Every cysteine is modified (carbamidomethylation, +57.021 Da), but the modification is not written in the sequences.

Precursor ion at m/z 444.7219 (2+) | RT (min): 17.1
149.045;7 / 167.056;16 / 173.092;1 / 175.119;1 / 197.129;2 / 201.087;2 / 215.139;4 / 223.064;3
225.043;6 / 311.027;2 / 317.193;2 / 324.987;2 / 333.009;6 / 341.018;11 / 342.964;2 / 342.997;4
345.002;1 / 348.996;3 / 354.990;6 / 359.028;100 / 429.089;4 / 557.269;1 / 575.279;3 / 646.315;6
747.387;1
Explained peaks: y1 +R at 175.119; y3 +AA at 317.193; y5 +EE at 575.279; y6 +A at 646.315; y5-H2O at 557.269; a2 at 215.139
Ranked matches:
1. ELAEEAAR | 90%
Mods: none; Elemental formula: C36H61N11O15; Theoretical neutral mass: 887.4349 Da; Backbone bonds with an ion: 4 of 7; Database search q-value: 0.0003; Protein's organism: Mus musculus; Precursor neutral mass: 887.429 Da

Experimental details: Species of origin: Mus musculus. The study asks how the Parkinson's disease gene PLA2G6 maintains ER-mitochondria contacts. To find its binding partners, PLA2G6 was immunoprecipitated from mouse N2a neuroblastoma cell lysates, with an IgG pull-down as negative control, and the bound proteins were identified by LC-MS/MS. The protein sample was treated with trypsin for digestion. For these measurements the instrument was Q Exactive and fragmentation was done by HCD.